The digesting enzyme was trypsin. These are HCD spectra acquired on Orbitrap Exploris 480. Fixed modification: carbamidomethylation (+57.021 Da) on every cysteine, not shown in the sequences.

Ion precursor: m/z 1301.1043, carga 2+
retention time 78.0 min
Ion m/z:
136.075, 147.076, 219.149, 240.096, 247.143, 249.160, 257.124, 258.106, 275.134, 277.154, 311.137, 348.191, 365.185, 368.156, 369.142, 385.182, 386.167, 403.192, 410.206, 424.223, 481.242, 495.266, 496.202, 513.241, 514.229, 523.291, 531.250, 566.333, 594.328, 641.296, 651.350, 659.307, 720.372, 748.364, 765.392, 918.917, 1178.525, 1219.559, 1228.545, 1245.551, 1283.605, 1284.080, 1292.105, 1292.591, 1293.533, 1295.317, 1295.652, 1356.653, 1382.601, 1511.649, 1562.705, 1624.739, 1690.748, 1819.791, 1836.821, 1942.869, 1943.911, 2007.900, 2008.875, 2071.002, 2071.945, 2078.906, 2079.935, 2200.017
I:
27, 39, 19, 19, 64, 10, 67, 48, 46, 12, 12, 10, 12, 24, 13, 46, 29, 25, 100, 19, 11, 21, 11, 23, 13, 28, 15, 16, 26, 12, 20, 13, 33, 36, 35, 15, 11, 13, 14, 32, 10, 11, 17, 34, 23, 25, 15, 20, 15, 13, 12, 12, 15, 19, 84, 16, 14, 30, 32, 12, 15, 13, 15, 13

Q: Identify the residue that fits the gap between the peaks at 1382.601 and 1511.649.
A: The separation is 129.048, consistent with glutamate (E) at residue mass 129.043.

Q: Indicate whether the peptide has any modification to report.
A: Modifications to report: none.

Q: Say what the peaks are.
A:
  147.08 y1
  275.13 y2
  403.19 y3
  531.25 y4
  659.31 y5
  1245.55 y10
  1382.60 y11
  1511.65 y12
  1624.74 y13
  1836.82 y15
  918.92 y15²⁺
  2007.90 y17
  2078.91 y18
  247.14 b2
  410.21 b3
  523.29 b4
  594.33 b5
  651.35 b6
  765.39 b7
  1356.65 b12
  1942.87 b17
  257.12 y2-H2O
  258.11 y2-NH3
  385.18 y3-H2O
  386.17 y3-NH3
  513.24 y4-H2O
  514.23 y4-NH3
  1819.79 y15-NH3
  748.36 b7-NH3
  1219.56 b21-NH3²⁺
  219.15 a2
  566.33 a5
  1292.11 prec-H2O²⁺
  1292.59 prec-NH3²⁺
  249.16 YL-CO internal
  277.15 YL internal
  311.14 FY internal
  348.19 YLA internal
  424.22 FYL internal
  136.08 imm Y

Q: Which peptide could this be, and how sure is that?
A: VFYLAGNPDIEHPETMQQQQQQ (confidence 0.99)

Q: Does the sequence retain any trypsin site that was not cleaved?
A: No missed sites.

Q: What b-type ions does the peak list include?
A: b2, b3, b4, b5, b6, b7, b12 and b17.

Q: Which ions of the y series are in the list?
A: y1, y2, y3, y4, y5, y10, y11, y12, y13, y15, y17 and y18.

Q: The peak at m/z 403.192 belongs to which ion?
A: m/z 403.192: y3, the last 3 residues (QQQ), charge 1+.